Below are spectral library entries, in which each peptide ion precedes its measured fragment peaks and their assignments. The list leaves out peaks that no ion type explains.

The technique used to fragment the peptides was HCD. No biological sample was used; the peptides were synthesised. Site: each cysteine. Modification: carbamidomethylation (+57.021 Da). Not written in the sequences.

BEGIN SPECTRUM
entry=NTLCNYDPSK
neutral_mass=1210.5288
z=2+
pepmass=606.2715
#	mz	Abundance	assignment
1	133.043	11	Imm-C(cam)
2	147.113	35	y1
3	187.144	18	TL-28 internal
4	188.103	274	a2
5	198.087	51	b2-18
6	199.071	11	b2-17
7	215.139	20	TL internal
8	216.098	586	b2
9	234.145	33	y2
10	274.123	23	LC internal
11	301.187	78	a3
12	311.171	159	b3-18
13	312.157	21	b3-17
14	313.188	17	y3-18
15	329.182	189	b3
16	331.198	537	y3
17	442.184	48	y7^2
18	446.225	156	y4
19	461.219	17	a4
20	471.205	16	b4-18
21	472.188	20	b4-17
22	489.213	76	b4
23	498.727	264	y8^2
24	540.243	32	y9-18^2
25	549.250	157	y9^2
26	553.170	45	CNYD internal
27	586.229	19	b5-17
28	597.266	999	precursor-18^2
29	603.257	26	b5
30	609.288	105	y5
31	723.331	239	y6
32	748.310	14	b6-18
33	749.292	43	b6-17
34	766.318	45	b6
35	863.334	42	b7-18
36	864.324	50	b7-17
37	866.336	33	y7-17
38	881.346	141	b7
39	883.362	791	y7
40	996.446	600	y8
41	1065.432	11	b9
END SPECTRUM
Probability: 99%